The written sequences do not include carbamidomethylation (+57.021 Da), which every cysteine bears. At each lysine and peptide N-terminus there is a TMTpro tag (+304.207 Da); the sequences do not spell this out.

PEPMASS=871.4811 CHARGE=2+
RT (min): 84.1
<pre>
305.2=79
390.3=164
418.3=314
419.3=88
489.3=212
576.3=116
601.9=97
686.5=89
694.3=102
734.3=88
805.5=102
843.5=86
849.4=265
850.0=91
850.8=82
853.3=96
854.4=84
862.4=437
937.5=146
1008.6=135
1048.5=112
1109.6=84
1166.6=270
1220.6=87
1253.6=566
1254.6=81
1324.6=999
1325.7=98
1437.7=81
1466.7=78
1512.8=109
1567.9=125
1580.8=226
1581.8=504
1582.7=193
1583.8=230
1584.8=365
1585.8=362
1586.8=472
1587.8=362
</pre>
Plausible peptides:
1) LASGTAGWTAFVTR (99%)
Theoretical neutral mass: 1740.9484 Da
Species: Streptomyces formicae
Measured neutral mass: 1740.948 Da
Peak annotations: 694.3 [y6], 937.5 [y8], 1008.6 [y9], 1109.6 [y10], 1166.6 [y11], 1253.6 [y12], 1324.6 [y13], 418.3 [b1], 489.3 [b2], 734.3 [b5], 805.5 [b6], 1048.5 [b8], 1220.6 [b10], 1466.7 [b12], 1567.9 [b13], 390.3 [a1], 576.3 [b3 or y5-NH3], 419.3 [b1 M+1], 1254.6 [y12 M+1], 1325.7 [y13 M+1]

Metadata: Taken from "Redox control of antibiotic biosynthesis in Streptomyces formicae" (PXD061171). The origin of the sample is Streptomyces formicae. Conditions of this sample: material: whole-cell biomass; medium: SFM agar; time: 5 days growth. The sample was digested using trypsin. Spectra were recorded on Orbitrap Eclipse using CID fragmentation. The fragment scans are low resolution (about ±0.5 m/z).